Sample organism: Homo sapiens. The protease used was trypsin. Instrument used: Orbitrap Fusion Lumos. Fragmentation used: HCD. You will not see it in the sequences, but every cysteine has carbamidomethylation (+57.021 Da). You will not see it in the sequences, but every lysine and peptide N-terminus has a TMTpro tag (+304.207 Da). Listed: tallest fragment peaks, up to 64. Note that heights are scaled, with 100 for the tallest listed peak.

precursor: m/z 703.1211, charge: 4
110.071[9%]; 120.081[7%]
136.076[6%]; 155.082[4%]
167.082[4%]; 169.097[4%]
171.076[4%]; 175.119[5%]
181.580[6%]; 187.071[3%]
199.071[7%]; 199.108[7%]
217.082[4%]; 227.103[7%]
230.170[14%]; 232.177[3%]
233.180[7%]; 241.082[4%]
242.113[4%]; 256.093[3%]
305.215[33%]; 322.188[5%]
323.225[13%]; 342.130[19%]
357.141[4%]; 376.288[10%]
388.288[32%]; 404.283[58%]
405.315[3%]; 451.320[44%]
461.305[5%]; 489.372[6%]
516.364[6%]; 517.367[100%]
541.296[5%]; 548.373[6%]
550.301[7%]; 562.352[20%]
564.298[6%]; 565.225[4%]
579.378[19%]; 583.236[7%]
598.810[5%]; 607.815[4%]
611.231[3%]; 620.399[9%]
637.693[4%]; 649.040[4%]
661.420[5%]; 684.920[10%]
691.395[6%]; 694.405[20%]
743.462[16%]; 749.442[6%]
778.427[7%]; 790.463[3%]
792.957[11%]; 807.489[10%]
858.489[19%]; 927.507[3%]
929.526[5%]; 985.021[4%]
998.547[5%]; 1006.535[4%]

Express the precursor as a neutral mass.
Subtract 1.00728 from the m/z and multiply the result by 4: 2808.455 Da.

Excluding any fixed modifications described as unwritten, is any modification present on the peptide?
Yes. Reportable: phosphorylation on S7.

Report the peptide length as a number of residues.
The peptide is 16 residues long.

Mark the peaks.
451.320 → y1 +K
579.378 → y2 +Q
694.405 → y3 +D
807.489 → y4 +L
620.399 → y5^2+ +K
684.920 → y6^2+ +E
749.442 → y7^2+ +E
792.957 → y8^2+ +S
404.283 → b1 +V
517.367 → b2 +I
743.462 → b4 +PE
858.489 → b5 +D
929.526 → b6 +A
562.352 → y2-NH3
790.463 → y4-NH3
927.507 → y11-H3PO4^2+
985.021 → y12-H3PO4^2+
998.547 → b7-H3PO4
376.288 → a1
489.372 → a2
187.071 → int(DA)
199.071 → int(ES-H2O)
199.108 → int(PE-CO)
217.082 → int(ES)
227.103 → int(PE)
342.130 → int(PED)
661.420 → int(KLD)
691.395 → int(EEK)
778.427 → int(SEEK)
305.215 → cleaved tag

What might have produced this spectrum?
- VIPEDAS[+79.9663]ESEEKLDQK (95%)